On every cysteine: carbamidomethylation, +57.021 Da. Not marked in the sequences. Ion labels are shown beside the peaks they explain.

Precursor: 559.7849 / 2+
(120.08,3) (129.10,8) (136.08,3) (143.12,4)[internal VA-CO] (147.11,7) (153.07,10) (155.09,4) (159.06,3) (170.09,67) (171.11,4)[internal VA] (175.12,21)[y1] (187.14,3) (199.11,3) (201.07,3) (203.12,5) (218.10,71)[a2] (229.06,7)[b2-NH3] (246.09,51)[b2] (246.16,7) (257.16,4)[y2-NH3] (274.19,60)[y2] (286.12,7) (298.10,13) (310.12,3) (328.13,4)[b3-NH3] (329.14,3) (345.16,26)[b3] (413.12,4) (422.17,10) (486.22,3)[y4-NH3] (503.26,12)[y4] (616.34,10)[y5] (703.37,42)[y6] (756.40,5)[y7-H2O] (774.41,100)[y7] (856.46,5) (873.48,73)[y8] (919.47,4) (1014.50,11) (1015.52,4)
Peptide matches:
#1 NMVASINDVR, probability 0.99
Chemical formula: C45H79N15O16S
Calculated mass: 1117.5550 Da
Precursor error: +0.2 ppm
Matched intensity: 72%
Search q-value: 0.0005
Measured neutral mass: 1117.555 Da
Order not fixed by the main ion series: N1-M2, N7-D8

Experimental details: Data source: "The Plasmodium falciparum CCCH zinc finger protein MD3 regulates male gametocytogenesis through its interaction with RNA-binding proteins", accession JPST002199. Recorded for this sample: organism: Plasmodium falciparum. The protease used was trypsin. For these spectra the fragmentation method was HCD.